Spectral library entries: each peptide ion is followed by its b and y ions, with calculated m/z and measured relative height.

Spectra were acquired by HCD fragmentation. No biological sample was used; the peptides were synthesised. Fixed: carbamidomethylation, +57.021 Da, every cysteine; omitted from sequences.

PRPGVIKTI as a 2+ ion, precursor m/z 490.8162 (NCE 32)
132.1019, 110 y1;
233.1496, 470 y2;
254.1611, 320 b2;
310.6976, 10 b6^2+;
361.2445, 120 y3;
374.7451, 70 b7^2+;
408.2354, 10 b4;
425.2689, 639 b8^2+;
474.3286, 10 y4;
507.3038, 380 b5;
620.3879, 789 b6;
727.4713, 60 y7;
748.4828, 999 b7;
849.5305, 30 b8

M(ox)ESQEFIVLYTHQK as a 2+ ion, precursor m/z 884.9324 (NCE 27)
147.1128, 20 y1;
275.1714, 150 y2;
277.0853, 549 b2;
364.1173, 260 b3;
412.2303, 310 y3;
492.1759, 150 b4;
513.2780, 490 y4;
621.2184, 310 b5;
639.3481, 30 y10^2+;
676.3413, 749 y5;
746.8934, 230 y12^2+;
768.2869, 200 b6;
789.4254, 929 y6;
881.3710, 200 b7;
888.4938, 999 y7;
980.4393, 190 b8;
1001.5778, 599 y8;
1093.5234, 110 b9;
1148.6462, 719 y9;
1277.6888, 500 y10;
1405.7474, 230 y11;
1492.7794, 380 y12;
1621.8220, 30 y13

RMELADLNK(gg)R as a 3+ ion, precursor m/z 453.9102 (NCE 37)
175.1190, 300 y1;
288.1489, 120 b2;
322.6956, 20 y4^2+;
417.1915, 999 b3;
417.2568, 220 y2;
530.2755, 629 b4;
531.2997, 599 y3;
601.3126, 220 b5;
602.3112, 60 y9^2+;
644.3839, 390 y4;
716.3396, 839 b6;
759.4108, 270 y5;
829.4236, 30 b7;
830.4479, 80 y6;
943.4666, 20 b8